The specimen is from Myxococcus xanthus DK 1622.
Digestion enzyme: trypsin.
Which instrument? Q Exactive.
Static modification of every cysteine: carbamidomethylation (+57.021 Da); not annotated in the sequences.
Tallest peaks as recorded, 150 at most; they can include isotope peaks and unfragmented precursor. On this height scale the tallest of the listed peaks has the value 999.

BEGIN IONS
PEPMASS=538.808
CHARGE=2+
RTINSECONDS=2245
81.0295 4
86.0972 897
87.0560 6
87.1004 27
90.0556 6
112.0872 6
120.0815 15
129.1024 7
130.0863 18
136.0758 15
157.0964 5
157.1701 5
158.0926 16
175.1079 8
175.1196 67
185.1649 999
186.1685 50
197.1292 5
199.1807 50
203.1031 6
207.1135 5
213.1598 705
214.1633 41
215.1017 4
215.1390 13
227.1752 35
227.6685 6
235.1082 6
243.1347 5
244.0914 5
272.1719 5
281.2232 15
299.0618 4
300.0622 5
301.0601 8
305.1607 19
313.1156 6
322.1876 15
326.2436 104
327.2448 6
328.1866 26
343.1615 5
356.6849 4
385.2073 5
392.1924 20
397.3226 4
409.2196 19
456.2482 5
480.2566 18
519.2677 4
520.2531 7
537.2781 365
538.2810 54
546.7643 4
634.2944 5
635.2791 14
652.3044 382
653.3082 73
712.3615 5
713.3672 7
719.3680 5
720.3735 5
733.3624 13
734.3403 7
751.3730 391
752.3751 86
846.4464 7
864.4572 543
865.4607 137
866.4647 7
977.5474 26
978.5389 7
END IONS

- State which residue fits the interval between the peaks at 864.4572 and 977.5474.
  The residue matching the gap of 113.0902 is leucine or isoleucine (L/I), residue mass 113.0841.

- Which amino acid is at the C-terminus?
  Arginine, symbol R.

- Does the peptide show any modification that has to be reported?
  No, none.

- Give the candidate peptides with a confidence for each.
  {"VIIVDGASFR": "very high"}

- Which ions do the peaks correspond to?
  175.1196,y1
322.1876,y2
409.2196,y3
480.2566,y4
652.3044,y6
751.3730,y7
864.4572,y8
977.5474,y9
213.1598,b2
326.2436,b3
158.0926,y1-NH3
305.1607,y2-NH3
392.1924,y3-NH3
519.2677,y5-H2O
520.2531,y5-NH3
634.2944,y6-H2O
635.2791,y6-NH3
733.3624,y7-H2O
734.3403,y7-NH3
846.4464,y8-H2O
185.1649,a2
199.1807,int(II-CO)
207.1135,int(SF-CO)
215.1017,int(VD)
227.1752,int(II)
235.1082,int(SF)
244.0914,int(DGA)
328.1866,int(IVD)
343.1615,int(VDGA)
385.2073,int(IVDG)
86.0972,immonium L/I
112.0872,immonium R-NH3
120.0815,immonium F
87.1004,immonium L/I 13C
186.1685,a2 13C
214.1633,b2 13C
327.2448,b3 13C
653.3082,y6 13C
752.3751,y7 13C
865.4607,y8 13C
866.4647,y8 13C2

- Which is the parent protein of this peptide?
  Bactofilin BacP (bacP, Q1D3H2), residues 100 to 109.

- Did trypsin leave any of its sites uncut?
  No missed cleavages.

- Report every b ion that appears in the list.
  b2 and b3.

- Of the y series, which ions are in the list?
  y1, y2, y3, y4, y6, y7, y8 and y9.